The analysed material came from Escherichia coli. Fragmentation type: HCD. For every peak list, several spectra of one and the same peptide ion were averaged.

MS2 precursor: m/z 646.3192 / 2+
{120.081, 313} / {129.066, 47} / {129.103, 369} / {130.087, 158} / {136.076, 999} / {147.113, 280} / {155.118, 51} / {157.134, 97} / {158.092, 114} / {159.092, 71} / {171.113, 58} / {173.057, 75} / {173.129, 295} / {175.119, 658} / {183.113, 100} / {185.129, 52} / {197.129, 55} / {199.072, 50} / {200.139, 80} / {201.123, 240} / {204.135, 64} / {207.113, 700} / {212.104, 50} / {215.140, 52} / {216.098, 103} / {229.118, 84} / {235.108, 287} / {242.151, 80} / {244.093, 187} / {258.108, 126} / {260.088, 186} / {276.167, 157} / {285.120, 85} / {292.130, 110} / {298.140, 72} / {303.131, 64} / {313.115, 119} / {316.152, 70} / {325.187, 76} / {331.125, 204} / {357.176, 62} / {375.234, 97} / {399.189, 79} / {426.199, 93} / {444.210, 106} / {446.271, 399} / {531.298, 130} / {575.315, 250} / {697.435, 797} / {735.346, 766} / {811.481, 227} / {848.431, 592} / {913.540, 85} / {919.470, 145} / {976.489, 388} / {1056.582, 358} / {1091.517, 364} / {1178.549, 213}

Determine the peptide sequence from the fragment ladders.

With a charge of 2+, the precursor at m/z 646.3192 amounts to 1290.624 Da as a neutral molecule.

y ladder, read from the C-terminal end, beginning with water plus a proton (19.018):
y1 175.119: +156.101 = R
y2 276.167: +101.048 = T
y3 375.234: +99.067 = V
y4 446.271: +71.037 = A
y5 575.315: +129.044 = E
y? 735.346: +160.031 = a mass that would fit C + G
y? 848.431: +113.085 = L/I
y? 919.470: +71.039 = A
y? 976.489: +57.019 = G
y? 1091.517: +115.028 = D
y? 1178.549: +87.032 = S
The last y ion falls 113.08 short of MH+, which corresponds to L/I

b series, N-terminal residue first, counted from a proton (1.007):
b2 201.123: +200.116 = a mass that would fit L/I + S, or T + V
b3 316.152: +115.029 = D
b? 444.210: +128.058 = a mass that would fit Q, or A + G

Combined: LSDGAL[160.031]EAVTR. These steps give only the mass of each gap. L stands for leucine or isoleucine, which have the same mass.

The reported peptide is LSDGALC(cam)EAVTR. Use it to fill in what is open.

C(cam) accounts for the 160.031 gap (calc. 160.031).
The whole peptide comes to 1290.624 Da, against 1290.624 measured.

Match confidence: 0.99
Fragment annotation: 129.066 is GA internal, 157.134 is AL-CO internal, 158.092 is y_1-NH3, 171.113 is AV internal, 173.057 is DG internal, 173.129 is a_2, 175.119 is y_1, 183.113 is b_2-H2O, 185.129 is AL internal, 201.123 is b_2, 242.151 is GAL internal, 244.093 is DGA internal, 260.088 is SDG internal, 276.167 is y_2, 298.140 is b_3-H2O, 316.152 is b_3, 331.125 is SDGA internal, 357.176 is DGAL internal, 375.234 is y_3, 426.199 is b_5-H2O, 444.210 is b_5, 446.271 is y_4, 575.315 is y_5, 735.346 is y_6, 848.431 is y_7, 919.470 is y_8, 976.489 is y_9, 1091.517 is y_10, 1178.549 is y_11